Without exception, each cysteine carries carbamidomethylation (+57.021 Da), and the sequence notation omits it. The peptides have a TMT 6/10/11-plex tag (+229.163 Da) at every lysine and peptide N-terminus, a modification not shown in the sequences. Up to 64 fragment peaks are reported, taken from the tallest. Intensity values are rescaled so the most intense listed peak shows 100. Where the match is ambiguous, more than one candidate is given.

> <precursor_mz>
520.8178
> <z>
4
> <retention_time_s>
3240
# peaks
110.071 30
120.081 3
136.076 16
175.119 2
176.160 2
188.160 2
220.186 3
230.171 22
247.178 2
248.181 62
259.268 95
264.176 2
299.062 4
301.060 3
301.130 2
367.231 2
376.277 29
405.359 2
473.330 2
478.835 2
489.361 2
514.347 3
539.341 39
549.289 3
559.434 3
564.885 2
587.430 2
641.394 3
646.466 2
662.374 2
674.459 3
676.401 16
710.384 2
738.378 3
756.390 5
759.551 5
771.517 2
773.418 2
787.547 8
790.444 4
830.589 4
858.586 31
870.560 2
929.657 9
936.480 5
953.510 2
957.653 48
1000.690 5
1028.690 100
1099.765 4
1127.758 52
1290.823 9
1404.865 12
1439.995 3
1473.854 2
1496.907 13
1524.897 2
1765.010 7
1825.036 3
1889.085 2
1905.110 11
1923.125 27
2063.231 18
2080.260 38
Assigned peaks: immonium H = 110.071 | immonium Y = 136.076 | intact tag = 230.171 | int. HY = 301.130 | y1 = 376.277 | y2 = 539.341 | a1 = 559.434 | b1 = 587.430 | a2 = 646.466 | b2 = 674.459 | y3 = 676.401 | a3 = 759.551 | y4-NH3 = 773.418 | b3 = 787.547 | y4 = 790.444 | a4 = 830.589 | b4 = 858.586 | a5 = 929.657 | y5-NH3 = 936.480 | y5 = 953.510 | b5 = 957.653 | a6 = 1000.690 | b6 = 1028.690 | a7 = 1099.765 | b7 = 1127.758 | b8 = 1290.823 | b9 = 1404.865 | b10-NH3 = 1524.897 | precursor = 2080.260
Candidates, best first:
* KSLAVAVYNHYK (99%)
Modified residues: only the fixed ones
Chemical formula: C89[13C]12H161N20[15N]3O23
Monoisotopic mass: 2079.2449 Da
Explained intensity: 63%
Taxon: Bacillus subtilis
Residues the ladder does not order: none

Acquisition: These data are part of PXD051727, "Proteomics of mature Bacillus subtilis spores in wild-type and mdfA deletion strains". The sample derives from Bacillus subtilis PY79. Proteins were proteolysed with trypsin. Mass spectrometer: Orbitrap Fusion.